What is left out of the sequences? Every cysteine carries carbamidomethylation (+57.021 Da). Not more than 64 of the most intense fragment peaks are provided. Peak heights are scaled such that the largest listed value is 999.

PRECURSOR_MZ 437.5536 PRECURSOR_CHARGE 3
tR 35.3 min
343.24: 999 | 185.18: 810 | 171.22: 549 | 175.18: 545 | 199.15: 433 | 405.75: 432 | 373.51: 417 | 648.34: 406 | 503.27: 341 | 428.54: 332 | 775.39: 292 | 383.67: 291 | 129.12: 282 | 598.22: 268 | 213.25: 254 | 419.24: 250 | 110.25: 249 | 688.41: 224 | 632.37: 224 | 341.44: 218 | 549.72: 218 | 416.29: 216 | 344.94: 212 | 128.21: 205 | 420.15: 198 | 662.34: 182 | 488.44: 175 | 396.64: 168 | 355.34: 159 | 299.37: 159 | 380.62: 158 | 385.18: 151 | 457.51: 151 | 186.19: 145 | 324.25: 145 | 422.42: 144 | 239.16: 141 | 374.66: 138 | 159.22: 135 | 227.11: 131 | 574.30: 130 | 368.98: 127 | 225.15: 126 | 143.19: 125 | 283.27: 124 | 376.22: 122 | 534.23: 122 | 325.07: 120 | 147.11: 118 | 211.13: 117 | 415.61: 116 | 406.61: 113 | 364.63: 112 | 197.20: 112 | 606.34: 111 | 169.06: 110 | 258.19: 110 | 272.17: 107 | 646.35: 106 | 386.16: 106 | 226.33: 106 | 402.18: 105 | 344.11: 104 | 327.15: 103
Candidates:
- VLGQSGHSSDPAR - confident, 99%
Modified residues: none | Monoisotopic mass: 1309.6375 Da | Error: +1.1 ppm | Matched intensity: 29% | Bonds covered: 8 of 12
Ion assignments: imm(H) 110.25, y1 175.18, a2 185.18, b2 213.25, y3 343.24, b8++ 383.67, y7++ 385.18, y9++ 457.51, y11++ 549.72, y12++ 606.34, y6 632.37

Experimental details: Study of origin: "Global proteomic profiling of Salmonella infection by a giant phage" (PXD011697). Sample species: Salmonella phage SPN3US. Sample details: material: cells; medium: M9CA medium with glucose. Proteolysis was carried out with trypsin. Acquired on Orbitrap Fusion Lumos. Expect fragment mass errors of up to 0.5 m/z.